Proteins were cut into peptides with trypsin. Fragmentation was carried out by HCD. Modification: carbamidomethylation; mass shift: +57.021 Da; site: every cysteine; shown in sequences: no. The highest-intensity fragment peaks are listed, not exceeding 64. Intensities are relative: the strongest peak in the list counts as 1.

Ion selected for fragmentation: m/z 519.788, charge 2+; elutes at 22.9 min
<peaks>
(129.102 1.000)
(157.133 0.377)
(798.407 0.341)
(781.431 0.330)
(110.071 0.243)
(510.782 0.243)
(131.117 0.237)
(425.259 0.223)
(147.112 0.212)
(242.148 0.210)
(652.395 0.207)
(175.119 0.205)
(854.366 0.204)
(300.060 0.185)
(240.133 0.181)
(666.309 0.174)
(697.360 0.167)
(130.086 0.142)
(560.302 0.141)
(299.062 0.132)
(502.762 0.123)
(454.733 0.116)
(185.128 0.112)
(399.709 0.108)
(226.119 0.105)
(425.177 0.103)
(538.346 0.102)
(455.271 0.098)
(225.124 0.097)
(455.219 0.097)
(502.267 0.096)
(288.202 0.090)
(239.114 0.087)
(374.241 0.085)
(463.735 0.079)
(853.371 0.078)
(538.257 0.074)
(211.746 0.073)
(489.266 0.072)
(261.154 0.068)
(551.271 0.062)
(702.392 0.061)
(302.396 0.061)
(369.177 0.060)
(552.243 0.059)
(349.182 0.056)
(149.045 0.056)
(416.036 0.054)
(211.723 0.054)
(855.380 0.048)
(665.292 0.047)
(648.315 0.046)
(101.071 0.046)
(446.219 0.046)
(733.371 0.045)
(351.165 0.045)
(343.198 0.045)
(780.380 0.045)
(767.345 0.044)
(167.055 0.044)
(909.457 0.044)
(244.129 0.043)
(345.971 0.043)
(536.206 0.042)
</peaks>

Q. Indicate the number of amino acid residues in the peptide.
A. A total of 8 residues.

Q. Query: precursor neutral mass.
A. Applying (m/z − 1.00728) × 2 yields 1037.561 Da.

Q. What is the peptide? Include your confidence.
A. EKENIHLR
Estimated confidence: high, 99%

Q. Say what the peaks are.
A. 175.119 (y1) | 288.202 (y2) | 425.259 (y3) | 538.346 (y4) | 652.395 (y5) | 781.431 (y6) | 455.271 (y7++) | 240.133 (b2-H2O) | 369.177 (b3-H2O) | 733.371 (b6-H2O) | 510.782 (parent-H2O++) | 110.071 (immonium H)
Probable second peptide in the scan: LQTHADLNK, charge 2, m/z 520.28; its peaks: 147.112 (y1) | 242.148 (b2) | 261.154 (y2) | 343.198 (b3) | 374.241 (y3) | 489.266 (y4) | 560.302 (y5) | 697.360 (y6) | 798.407 (y7)